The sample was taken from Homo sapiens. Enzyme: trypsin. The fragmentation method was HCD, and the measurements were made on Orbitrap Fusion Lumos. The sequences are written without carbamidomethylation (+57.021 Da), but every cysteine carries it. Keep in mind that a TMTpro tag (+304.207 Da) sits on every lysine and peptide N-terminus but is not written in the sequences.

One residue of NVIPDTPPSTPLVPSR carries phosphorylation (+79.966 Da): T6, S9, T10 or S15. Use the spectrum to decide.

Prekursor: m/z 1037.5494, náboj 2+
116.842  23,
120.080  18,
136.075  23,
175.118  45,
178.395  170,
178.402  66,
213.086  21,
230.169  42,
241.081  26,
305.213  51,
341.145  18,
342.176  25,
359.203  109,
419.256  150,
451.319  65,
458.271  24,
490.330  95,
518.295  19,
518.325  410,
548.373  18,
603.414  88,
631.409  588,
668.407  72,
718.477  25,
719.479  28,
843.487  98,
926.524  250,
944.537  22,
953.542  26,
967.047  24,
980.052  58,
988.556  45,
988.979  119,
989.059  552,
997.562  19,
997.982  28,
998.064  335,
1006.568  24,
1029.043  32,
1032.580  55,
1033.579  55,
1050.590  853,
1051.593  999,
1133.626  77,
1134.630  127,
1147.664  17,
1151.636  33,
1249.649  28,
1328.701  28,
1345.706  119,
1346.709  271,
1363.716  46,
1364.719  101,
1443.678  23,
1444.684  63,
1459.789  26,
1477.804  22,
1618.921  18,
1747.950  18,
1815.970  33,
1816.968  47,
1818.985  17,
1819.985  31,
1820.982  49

For y9 at 953.542 and y10 at 1050.590, T6 gives a match and placement on S9 gives none. With the modification on T6 there is a fit to y9 at 953.542 and y10 at 1050.590; with it on T10 there is not. Placement on T6 fits y3 at 359.203, y6 at 668.407 and y10 at 1050.590; placement on S15 does not. The modification lies on T6, hence NVIPDT[+79.9663]PPSTPLVPSR.

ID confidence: 99%
Ion assignments: 175.12 = y1, 359.20 = y3, 458.27 = y4, 668.41 = y6, 953.54 = y9, 1050.59 = y10, 1443.68 = y13, 419.26 = b1, 518.33 = b2, 631.41 = b3, 843.49 = b5, 342.18 = y3-NH3, 1032.58 = y10-H2O, 1133.63 = y11-H3PO4, 1345.71 = y13-H3PO4, 926.52 = b6-H3PO4, 490.33 = a2, 603.41 = a3, 988.56 = precursor-H3PO4²⁺, 213.09 = internal-PD, 305.21 = tag ion, 1033.58 = y10-H2O iso1, 1051.59 = y10 iso1